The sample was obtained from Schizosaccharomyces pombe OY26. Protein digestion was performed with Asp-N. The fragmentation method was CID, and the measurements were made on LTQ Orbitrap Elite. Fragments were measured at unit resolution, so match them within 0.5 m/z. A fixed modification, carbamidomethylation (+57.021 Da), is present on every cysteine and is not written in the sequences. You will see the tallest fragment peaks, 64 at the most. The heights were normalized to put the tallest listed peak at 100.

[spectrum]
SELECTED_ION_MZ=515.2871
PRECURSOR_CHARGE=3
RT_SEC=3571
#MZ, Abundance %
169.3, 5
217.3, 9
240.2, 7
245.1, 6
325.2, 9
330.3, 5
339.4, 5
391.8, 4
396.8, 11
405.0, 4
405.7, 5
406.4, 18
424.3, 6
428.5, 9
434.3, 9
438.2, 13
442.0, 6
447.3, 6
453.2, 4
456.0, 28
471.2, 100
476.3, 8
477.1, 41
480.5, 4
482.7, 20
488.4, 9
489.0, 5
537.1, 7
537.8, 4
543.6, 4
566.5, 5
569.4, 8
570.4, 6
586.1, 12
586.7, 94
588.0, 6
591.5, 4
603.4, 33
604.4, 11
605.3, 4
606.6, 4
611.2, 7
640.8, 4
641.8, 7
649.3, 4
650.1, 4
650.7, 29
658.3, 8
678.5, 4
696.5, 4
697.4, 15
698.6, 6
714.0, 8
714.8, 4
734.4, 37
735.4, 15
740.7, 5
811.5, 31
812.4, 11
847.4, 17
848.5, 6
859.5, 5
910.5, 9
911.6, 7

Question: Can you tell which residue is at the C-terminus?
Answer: Valine (V)

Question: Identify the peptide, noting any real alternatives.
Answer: DEKPVKLMVRTEV
Chance of being right: 0.99

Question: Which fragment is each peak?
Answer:
* 217.3 = a2
* 245.1 = b2
* 330.3 = y3-H2O
* 396.8 = b7-H2O²⁺
* 424.3 = y7²⁺
* 434.3 = y11³⁺
* 453.2 = b4-NH3
* 471.2 = b8²⁺
* 477.1 = y12³⁺
* 488.4 = y8²⁺
* 537.8 = y9²⁺
* 569.4 = b5
* 586.7 = y10²⁺
* 603.4 = y5
* 604.4 = y5 13C
* 650.7 = y11²⁺
* 697.4 = b6
* 698.6 = b6 13C
* 714.0 = b12²⁺
* 734.4 = y6
* 735.4 = y6 13C
* 847.4 = y7
* 848.5 = y7 13C

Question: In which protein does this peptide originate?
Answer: Eukaryotic translation initiation factor 3 subunit D (moe1, O94236), residues 388 to 400.